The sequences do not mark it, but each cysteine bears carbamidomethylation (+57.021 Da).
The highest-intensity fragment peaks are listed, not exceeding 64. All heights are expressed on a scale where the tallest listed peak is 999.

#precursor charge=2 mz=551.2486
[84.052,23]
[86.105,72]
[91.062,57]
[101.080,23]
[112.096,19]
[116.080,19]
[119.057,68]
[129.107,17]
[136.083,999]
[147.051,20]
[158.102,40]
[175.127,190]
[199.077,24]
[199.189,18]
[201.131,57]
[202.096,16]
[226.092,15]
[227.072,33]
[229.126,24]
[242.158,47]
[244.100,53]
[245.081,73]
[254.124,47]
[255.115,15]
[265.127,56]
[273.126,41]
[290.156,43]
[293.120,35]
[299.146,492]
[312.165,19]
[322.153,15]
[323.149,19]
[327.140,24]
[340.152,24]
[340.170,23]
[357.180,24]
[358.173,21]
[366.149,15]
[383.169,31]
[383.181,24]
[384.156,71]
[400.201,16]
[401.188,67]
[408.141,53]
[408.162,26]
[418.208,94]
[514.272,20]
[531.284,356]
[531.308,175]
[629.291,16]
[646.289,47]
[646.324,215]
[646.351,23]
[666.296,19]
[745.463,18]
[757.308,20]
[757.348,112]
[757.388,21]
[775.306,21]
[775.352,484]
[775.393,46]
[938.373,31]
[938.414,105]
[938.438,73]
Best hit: YYEDIQDR
Confidence: high, 99%
Mods: none
Molecular formula: C48H68N12O18
Precursor error: +4.7 ppm
Intensity explained: 30%
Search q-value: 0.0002
Neutral mass: 1100.483 Da
Order not shown by the fragments: Q6-R8
Fragment annotation:
418.208: y3
531.284: y4
646.324: y5
775.352: y6
938.414: y7
327.140: b2
400.201: y3-H2O
514.272: y4-NH3
629.291: y5-NH3
757.348: y6-H2O
357.180: internal DIQ
408.141: internal YED

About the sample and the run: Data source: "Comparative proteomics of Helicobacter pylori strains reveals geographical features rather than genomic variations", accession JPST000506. Cleaved with trypsin.